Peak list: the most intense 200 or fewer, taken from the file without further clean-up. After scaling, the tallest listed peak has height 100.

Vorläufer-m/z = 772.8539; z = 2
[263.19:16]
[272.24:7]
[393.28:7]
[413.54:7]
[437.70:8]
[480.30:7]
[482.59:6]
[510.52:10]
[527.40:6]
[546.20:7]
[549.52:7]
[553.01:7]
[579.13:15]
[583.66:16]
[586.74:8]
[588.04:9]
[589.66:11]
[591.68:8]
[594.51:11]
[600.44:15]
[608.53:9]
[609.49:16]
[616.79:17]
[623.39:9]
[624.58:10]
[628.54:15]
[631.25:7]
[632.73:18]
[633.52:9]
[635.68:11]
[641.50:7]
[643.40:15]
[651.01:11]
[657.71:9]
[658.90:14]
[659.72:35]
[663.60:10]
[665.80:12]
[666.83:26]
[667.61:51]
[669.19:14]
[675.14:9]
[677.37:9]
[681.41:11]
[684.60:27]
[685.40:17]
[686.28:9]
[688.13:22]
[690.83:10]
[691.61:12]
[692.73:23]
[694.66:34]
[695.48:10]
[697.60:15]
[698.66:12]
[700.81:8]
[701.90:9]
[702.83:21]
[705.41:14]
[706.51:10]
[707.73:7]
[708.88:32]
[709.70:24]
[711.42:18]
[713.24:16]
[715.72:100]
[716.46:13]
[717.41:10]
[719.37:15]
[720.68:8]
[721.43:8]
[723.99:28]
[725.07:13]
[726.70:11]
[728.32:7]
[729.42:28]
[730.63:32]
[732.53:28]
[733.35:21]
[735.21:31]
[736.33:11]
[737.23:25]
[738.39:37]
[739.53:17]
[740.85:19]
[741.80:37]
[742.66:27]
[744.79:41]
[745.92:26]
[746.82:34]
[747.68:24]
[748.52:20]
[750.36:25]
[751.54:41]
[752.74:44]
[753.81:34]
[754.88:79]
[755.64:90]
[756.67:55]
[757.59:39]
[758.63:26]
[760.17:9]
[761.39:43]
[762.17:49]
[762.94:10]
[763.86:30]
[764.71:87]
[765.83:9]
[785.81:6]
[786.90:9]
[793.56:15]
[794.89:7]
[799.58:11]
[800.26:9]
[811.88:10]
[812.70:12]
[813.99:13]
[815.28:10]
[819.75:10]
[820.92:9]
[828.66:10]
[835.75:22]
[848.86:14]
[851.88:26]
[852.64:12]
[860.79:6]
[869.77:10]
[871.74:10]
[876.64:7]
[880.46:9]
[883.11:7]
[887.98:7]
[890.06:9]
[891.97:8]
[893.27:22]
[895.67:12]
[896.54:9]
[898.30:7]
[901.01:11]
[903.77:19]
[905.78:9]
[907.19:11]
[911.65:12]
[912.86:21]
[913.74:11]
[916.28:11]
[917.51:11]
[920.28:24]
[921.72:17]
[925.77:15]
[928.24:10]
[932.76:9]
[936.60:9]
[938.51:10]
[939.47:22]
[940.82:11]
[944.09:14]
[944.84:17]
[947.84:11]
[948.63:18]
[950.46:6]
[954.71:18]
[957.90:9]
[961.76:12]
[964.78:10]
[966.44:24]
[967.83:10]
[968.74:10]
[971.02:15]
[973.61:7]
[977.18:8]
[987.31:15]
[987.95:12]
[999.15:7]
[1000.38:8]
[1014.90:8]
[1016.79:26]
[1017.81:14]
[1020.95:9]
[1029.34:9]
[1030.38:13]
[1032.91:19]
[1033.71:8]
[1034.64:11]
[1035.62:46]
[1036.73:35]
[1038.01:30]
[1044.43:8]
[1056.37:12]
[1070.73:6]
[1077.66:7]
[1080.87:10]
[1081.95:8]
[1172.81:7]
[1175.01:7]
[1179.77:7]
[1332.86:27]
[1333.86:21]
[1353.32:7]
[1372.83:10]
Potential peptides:
1) DPPTVNQVDGEW(diox)R (85%)
Modifications: dioxidation on W12 | Elemental formula: C65H97N19O25 | Monoisotopic mass: 1543.6903 Da | Error: +1.9 ppm | Share of listed intensity explained: 11% | Bond coverage: 6 of 12 | Observed mass: 1543.693 Da
Fragment ions: 715.72 y12^2 | 1035.62 y8 | 752.74 b7 | 1036.73 y8 iso1 | 694.66 y5 | 1332.86 y11 | 1333.86 y11 iso1 | 921.72 y7 | 793.56 y6 | 695.48 y5 iso1 | 624.58 b6 | 510.52 b5 | 482.59 a5

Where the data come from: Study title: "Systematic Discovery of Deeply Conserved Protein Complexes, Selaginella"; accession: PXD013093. This one is from Selaginella moellendorffii. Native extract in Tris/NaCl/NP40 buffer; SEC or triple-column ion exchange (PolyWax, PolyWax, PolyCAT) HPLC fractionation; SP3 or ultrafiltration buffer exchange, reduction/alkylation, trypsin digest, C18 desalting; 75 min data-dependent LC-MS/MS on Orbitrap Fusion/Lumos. Conditions of this sample: run type: fraction series; material: green tissue; extract: native protein extract, size exclusion chromatography; fraction: SEC fraction 12. The digest was prepared with trypsin. Measured on Orbitrap Fusion Lumos. Low-resolution MS/MS; allow 0.5 m/z on fragment masses.